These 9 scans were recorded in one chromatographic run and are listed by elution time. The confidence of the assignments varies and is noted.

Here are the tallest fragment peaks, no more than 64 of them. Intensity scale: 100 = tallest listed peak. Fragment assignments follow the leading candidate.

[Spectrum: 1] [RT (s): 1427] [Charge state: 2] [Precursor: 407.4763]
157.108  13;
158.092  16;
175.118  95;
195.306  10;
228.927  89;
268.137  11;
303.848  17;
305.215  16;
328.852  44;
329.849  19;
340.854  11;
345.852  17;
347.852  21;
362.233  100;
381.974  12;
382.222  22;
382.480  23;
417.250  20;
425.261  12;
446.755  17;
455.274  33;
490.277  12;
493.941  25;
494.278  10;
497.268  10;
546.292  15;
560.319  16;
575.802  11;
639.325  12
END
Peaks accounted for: no ion series assigned
Putative IDs: no confident match
Neutral mass: 812.938 Da

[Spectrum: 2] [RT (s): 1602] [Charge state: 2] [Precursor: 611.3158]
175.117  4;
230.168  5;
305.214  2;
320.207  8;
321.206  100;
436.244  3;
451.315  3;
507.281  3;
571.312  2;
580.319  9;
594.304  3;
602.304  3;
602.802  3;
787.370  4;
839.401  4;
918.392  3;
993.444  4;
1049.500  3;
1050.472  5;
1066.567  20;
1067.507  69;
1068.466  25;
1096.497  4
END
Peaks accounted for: y1 (175.117); y5 (571.312); b2 (507.281); b3 (594.304); precursor-NH3++ (602.802); tag ion (305.214)
Putative IDs:
* [+304.2071]-SDSGPDLAR (0.65)
* something unlisted (0.35)
Neutral mass: 1220.617 Da

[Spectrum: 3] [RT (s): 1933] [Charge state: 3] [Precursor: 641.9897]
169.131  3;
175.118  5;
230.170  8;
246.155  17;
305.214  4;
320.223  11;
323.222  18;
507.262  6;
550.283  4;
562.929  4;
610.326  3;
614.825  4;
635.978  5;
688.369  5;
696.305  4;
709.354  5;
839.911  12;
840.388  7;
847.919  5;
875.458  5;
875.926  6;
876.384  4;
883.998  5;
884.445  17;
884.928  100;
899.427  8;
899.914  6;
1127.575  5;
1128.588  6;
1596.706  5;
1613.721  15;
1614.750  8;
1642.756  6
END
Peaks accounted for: y1 (175.118); y2 (246.155); y9++ (709.354); b5++ (614.825); b9++ (839.911); tag ion (305.214)
Putative IDs:
* [+304.2071]-SDC[+57.0215]K[+304.2071]EFSSEAR (0.90)
Intensity explained: 14% | Neutral mass: 1922.947 Da

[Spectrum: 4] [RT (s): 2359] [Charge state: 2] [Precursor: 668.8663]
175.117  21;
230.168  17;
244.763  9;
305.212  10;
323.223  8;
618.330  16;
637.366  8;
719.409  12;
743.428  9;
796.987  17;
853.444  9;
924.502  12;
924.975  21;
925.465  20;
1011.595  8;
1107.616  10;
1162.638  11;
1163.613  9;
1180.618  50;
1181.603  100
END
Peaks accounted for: no ion series assigned
Putative IDs: none found
Neutral mass: 1335.718 Da

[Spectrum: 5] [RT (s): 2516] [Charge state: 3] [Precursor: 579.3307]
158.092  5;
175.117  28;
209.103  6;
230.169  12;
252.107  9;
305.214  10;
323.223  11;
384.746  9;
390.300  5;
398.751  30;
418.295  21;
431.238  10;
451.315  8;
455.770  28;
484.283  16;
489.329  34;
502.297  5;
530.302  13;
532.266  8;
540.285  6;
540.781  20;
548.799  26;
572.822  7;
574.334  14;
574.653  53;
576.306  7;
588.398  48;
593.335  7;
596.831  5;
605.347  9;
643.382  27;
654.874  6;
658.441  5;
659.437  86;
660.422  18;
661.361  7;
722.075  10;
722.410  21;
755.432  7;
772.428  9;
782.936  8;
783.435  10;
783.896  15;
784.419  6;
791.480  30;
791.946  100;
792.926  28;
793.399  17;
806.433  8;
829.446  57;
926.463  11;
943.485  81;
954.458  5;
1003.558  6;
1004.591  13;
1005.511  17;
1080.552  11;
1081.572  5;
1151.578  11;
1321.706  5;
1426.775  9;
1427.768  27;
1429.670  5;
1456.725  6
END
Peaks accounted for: no ion series assigned
Putative IDs: not identified
Neutral mass: 1734.970 Da

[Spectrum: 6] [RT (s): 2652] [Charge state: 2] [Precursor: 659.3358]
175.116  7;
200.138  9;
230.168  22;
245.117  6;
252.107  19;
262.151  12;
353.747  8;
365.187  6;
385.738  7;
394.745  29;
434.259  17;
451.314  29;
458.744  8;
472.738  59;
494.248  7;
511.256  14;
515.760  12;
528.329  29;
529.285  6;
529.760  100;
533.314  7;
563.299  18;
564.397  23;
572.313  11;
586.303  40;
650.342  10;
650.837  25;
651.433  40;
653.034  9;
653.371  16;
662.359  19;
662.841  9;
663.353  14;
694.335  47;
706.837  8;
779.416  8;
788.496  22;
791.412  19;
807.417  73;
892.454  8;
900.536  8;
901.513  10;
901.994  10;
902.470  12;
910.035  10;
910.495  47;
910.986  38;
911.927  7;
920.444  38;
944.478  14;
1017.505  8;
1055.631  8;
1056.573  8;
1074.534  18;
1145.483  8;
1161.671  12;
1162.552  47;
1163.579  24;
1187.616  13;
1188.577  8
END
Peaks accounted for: y4 (511.256); b1 (434.259); b2 (563.299); b3 (694.335); b4 (807.417); b5 (944.478); b5++ (472.738); b6++ (529.760); b7++ (586.303); precursor-H2O++ (650.342); precursor-NH3++ (650.837); int IHN (365.187)
Putative IDs:
* [+304.2071]-EEMIHNLQ (0.75)
* something unlisted (0.25)
Neutral mass: 1316.657 Da

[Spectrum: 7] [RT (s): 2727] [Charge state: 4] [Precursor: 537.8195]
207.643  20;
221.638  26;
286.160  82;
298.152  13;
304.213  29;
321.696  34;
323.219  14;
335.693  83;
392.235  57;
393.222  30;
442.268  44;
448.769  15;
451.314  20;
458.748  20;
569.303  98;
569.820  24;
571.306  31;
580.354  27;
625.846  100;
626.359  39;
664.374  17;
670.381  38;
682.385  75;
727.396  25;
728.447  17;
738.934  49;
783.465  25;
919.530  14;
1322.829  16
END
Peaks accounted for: y1 (451.314); b1 (442.268); b1++ (221.638); b2 (571.306); b2++ (286.160); b3 (670.381); b3++ (335.693); b4 (783.465); b4++ (392.235)
Putative IDs:
* [+304.2071]-HEVLC[+57.0215]RWILSVK[+304.2071] (0.35)
* something unlisted (0.65)
Neutral mass: 2147.249 Da

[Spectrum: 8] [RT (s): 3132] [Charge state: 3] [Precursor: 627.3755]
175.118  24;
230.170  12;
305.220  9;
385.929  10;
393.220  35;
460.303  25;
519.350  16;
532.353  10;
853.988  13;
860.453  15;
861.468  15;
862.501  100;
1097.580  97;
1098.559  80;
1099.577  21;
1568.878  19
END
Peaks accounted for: no ion series assigned
Putative IDs: no peptide assigned
Neutral mass: 1879.105 Da

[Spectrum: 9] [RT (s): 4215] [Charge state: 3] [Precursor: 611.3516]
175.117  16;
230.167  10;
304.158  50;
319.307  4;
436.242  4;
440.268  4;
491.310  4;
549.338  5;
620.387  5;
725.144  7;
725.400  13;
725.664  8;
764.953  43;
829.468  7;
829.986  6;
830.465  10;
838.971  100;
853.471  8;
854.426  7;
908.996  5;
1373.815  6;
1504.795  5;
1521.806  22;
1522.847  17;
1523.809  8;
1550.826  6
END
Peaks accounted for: y1 (175.117); y2 (304.158); b2 (549.338); b8++ (764.953); b9++ (829.468)
Putative IDs:
* [+304.2071]-MLATLFK[+304.2071]DER (0.70)
* something unlisted (0.30)
Neutral mass: 1831.033 Da

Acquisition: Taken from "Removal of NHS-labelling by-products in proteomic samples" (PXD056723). Species listed for the study: Homo sapiens and Bos taurus. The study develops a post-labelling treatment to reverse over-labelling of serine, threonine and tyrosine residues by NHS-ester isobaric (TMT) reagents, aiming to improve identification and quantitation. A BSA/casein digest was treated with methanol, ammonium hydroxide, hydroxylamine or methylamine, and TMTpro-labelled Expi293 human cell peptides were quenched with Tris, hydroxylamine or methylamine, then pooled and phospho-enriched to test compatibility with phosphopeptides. Conditions of this sample: strain: Expi293; material: cell line tryptic peptides; treatment: Tris quench. Cleaved with trypsin. Acquired on Orbitrap Ascend with HCD.